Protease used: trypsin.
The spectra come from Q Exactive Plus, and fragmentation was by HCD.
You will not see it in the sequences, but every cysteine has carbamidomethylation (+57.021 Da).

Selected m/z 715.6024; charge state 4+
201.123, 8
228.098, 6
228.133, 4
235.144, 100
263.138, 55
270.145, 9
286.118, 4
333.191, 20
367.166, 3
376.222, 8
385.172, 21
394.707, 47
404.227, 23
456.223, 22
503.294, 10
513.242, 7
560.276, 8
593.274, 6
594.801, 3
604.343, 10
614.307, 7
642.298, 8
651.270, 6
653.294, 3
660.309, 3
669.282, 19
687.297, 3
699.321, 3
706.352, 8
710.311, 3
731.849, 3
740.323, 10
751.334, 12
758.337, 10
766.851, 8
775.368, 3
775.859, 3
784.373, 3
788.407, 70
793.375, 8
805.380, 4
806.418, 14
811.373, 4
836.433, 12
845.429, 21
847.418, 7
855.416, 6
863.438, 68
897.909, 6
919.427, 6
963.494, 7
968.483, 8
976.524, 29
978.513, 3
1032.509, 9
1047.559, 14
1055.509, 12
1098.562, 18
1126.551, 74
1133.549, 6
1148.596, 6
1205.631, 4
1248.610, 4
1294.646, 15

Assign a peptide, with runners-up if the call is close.
YVLTGRYDSAPATDGSGTALGW[Oxidation]TVAWK
Probability: 90%

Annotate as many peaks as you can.
201.123 int(TV); 235.144 a2; 263.138 b2; 270.145 int(PAT); 333.191 y2; 376.222 b3; 385.172 int(PATD); 394.707 y6-H2O++; 404.227 y3; 503.294 y4; 594.801 y11-NH3++; 604.343 y5; 775.368 b15-H2O++; 775.859 b15-NH3++; 784.373 b15++; 788.407 y6-H2O; 806.418 y6; 836.433 b7-NH3; 845.429 y7-H2O; 863.438 y7; 897.909 b18-H2O++; 968.483 b8; 976.524 y8; 1047.559 y9; 1055.509 b9; 1098.562 a10; 1126.551 b10; 1148.596 y10; 1205.631 y11; 1294.646 b12

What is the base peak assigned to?
Assignment for m/z 235.144: a2, i.e. the first 2 residues (YV), charge 1+, minus CO.

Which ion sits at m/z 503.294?
At m/z 503.294: y4, corresponding to the last 4 residues (VAWK), charge 1+.

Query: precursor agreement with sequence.
We calculate m/z 715.6042, so the error is -2.5 ppm.

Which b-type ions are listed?
b2, b3, b8, b9, b10, b12 and b15.